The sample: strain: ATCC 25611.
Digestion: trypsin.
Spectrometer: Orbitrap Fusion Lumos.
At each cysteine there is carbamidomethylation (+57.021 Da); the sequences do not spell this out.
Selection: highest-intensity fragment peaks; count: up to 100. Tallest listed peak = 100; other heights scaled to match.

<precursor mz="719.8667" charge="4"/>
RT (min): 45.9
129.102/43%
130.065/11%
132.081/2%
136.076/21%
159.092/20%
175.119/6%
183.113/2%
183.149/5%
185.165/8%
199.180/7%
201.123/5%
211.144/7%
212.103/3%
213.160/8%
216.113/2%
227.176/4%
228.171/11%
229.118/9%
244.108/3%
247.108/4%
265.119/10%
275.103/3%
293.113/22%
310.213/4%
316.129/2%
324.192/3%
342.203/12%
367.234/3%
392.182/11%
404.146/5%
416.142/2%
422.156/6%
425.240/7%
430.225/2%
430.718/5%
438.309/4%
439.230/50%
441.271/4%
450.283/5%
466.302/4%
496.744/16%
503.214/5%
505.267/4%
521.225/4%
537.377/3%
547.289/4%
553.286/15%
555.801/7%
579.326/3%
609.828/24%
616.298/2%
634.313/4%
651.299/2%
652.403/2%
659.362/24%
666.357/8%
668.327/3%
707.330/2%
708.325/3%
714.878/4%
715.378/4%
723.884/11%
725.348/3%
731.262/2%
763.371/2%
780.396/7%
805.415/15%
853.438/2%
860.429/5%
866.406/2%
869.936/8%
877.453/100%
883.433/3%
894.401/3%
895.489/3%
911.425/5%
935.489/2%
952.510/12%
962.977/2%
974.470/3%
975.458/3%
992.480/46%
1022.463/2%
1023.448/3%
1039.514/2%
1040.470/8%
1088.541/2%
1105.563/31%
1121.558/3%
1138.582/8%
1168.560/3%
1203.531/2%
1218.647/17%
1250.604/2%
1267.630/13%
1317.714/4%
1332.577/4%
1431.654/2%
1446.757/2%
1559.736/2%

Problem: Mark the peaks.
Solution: 175.119 y1 +R; 450.283 y3 +FK; 579.326 y4 +E; 666.357 y5 +S; 780.396 y6 +N; 877.453 y7 +P; 439.230 y7++; 992.480 y8 +D; 496.744 y8++; 1105.563 y9 +L; 553.286 y9++; 1218.647 y10 +L; 609.828 y10++; 1317.714 y11 +V; 659.362 y11++; 1446.757 y12 +E; 723.884 y12++; 805.415 y13++ +Y; 869.936 y14++ +E; 962.977 y15++ +W; 228.171 b2 +VK; 438.309 b4 +PL; 537.377 b5 +V; 652.403 b6 +D; 895.489 b8 +EN; 952.510 b9 +G; 1138.582 b10 +W; 1267.630 b11 +E; 634.313 b11++; 1559.736 b13 +YE; 763.371 y6-NH3; 860.429 y7-NH3; 430.225 y7-H2O++; 430.718 y7-NH3++; 974.470 y8-H2O; 975.458 y8-NH3; 1088.541 y9-NH3; 714.878 y12-H2O++; 211.144 b2-NH3; 935.489 b9-NH3; 1121.558 b10-NH3; 1250.604 b11-NH3; 185.165 internal LV-CO; 199.180 internal LL-CO; 201.123 internal EV-CO; 212.103 internal PN; 213.160 internal LV; 216.113 internal GW-CO; 227.176 internal LL; 229.118 internal EV; 244.108 internal GW; 265.119 internal EY-CO; 275.103 internal EY-H2O; 293.113 internal EY; 310.213 internal PLV; 316.129 internal WE; 324.192 internal EVL-H2O; 342.203 internal EVL; 392.182 internal YEV; 404.146 internal EYE-H2O; 416.142 internal DENG; 422.156 internal EYE; 425.240 internal PLVD; 441.271 internal VLLD; 505.267 internal YEVL; 521.225 internal EYEV; 668.327 internal PLVDEN; 136.076 imm Y; 159.092 imm W; 715.378 y12-H2O++ iso1

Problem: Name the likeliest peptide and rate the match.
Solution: VKPLVDENGWEYEVLLDPNSEFKR (strong, 95%)

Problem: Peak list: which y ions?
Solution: y1, y3, y4, y5, y6, y7, y8, y9, y10, y11, y12, y13, y14 and y15.

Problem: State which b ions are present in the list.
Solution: b2, b4, b5, b6, b8, b9, b10, b11 and b13.

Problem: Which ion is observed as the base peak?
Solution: That peak, m/z 877.453, is y7: the last 7 residues (PNSEFKR), charge 1+.

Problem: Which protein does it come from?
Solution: TlpA family protein disulfide reductase (CTM46_02785, A0A1P8JI97), residues 96 to 119 (shared; other genes: 2).